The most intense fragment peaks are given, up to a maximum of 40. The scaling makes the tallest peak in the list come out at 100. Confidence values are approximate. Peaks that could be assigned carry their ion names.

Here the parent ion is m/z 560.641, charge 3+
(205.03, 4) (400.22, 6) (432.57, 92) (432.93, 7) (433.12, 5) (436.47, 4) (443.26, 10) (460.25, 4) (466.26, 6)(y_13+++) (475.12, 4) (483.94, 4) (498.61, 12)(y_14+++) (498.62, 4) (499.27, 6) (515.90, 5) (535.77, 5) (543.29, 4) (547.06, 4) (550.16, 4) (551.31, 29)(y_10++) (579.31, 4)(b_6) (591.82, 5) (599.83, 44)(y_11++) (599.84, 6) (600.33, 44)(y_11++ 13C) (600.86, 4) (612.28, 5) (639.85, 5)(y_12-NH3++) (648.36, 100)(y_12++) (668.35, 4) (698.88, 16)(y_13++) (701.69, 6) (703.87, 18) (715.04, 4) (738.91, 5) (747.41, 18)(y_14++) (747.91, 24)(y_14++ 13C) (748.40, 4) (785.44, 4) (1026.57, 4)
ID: SVPTPPPGPPRPPRPM, probability 90%
PTMs: none
Calculated mass: 1678.8977 Da
Explained intensity: 56%
From protein: Coenzyme Q-binding protein COQ10 homolog B, mitochondrial (Coq10a, E9Q3H6)
Location: 31-46
Observed mass: 1678.901 Da
Order not fixed by the main ion series: S1-V2, P7-M16

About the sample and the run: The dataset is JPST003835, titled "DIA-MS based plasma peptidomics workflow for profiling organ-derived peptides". The sample comes from Mus musculus. Sample details: material: muscle; extract: endogenous peptide extract. Digestion enzyme: none used. MS/MS acquired on timsTOF HT.